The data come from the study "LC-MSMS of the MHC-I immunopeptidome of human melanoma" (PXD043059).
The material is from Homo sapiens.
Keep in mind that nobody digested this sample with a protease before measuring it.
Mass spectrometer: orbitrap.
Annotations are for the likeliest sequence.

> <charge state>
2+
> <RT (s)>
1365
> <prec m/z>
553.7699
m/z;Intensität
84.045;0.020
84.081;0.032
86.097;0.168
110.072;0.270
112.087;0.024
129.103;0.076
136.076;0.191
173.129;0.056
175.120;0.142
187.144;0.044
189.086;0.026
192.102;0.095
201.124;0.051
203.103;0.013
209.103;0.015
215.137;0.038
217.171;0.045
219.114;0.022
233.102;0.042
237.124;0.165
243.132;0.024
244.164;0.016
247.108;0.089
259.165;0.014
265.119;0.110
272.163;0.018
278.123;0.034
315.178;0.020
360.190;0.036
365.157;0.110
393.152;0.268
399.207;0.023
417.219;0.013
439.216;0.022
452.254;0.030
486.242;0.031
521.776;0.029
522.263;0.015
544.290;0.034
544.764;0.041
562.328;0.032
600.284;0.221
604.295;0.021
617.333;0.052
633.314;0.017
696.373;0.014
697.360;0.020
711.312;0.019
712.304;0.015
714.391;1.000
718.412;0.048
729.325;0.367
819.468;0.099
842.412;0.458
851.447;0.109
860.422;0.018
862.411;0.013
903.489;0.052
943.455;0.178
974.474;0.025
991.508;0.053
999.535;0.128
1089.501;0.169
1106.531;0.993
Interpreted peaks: 842.412 (y7), 729.325 (y6), 110.072 (imm. H), 600.284 (y5), 136.076 (imm. Y), 943.455 (y8), 86.097 (imm. L/I), 237.124 (a2), 175.120 (y1), 265.119 (b2), 247.108 (b2-H2O), 544.764 (prec-H2O++), 360.190 (b3-H2O), 486.242 (y4), 112.087 (imm. R-NH3), 399.207 (y3), 84.045 (imm. E-H2O), 711.312 (y6-H2O), 712.304 (y6-NH3)
Candidate sequences:
1. YTIENSSHR (probable)
Modified residues: none | Molecular formula: C46H71N15O17 | Monoisotopic mass: 1105.5152 Da | Precursor error: +9.0 ppm | Explained intensity: 39% | Bond coverage: 7 of 8 | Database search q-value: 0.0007 | Organism: Homo sapiens | Observed mass: 1105.525 Da